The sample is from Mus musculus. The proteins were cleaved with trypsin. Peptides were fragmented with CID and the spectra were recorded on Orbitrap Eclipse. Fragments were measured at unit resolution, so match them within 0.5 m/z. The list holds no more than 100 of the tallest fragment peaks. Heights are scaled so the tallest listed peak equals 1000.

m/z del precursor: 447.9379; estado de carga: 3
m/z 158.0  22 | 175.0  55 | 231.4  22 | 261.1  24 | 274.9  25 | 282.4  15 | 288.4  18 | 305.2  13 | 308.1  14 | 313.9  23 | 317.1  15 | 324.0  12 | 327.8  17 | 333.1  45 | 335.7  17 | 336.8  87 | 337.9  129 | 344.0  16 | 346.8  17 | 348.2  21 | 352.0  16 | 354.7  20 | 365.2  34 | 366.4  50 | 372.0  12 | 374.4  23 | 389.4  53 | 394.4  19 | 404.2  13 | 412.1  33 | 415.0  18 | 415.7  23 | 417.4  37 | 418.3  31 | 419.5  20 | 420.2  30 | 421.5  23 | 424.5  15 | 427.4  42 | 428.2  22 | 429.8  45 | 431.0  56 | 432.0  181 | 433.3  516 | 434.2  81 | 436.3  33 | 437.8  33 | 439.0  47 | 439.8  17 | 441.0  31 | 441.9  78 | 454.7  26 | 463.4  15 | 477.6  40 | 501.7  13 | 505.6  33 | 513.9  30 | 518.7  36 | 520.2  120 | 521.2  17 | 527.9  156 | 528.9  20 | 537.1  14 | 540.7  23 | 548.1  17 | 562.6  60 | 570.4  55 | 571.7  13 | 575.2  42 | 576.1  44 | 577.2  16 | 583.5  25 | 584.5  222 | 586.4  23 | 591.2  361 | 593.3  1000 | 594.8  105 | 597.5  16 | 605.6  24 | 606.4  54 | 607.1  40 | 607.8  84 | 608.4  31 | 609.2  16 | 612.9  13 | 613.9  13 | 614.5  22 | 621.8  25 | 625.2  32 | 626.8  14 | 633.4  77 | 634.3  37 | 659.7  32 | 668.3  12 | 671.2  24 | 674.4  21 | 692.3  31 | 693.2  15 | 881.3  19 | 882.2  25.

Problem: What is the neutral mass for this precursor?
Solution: A neutral mass of 1340.792 Da follows from (m/z − 1.00728) × 3.

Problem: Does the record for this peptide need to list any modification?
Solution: The answer is yes: a TMTpro tag on the N-terminus.

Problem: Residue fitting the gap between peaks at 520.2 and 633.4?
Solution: The difference is 113.2, which corresponds to leucine or isoleucine (L/I), residue mass 113.1.

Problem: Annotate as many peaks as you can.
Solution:
175.0	y1
520.2	y4
633.4	y5
608.4	b2
527.9	b6(2+)
584.5	b7(2+)
433.3	a1
521.2	y4 iso1
634.3	y5 iso1

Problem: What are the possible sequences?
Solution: [TMTpro]-RFTLMTLR
Confidence: 95%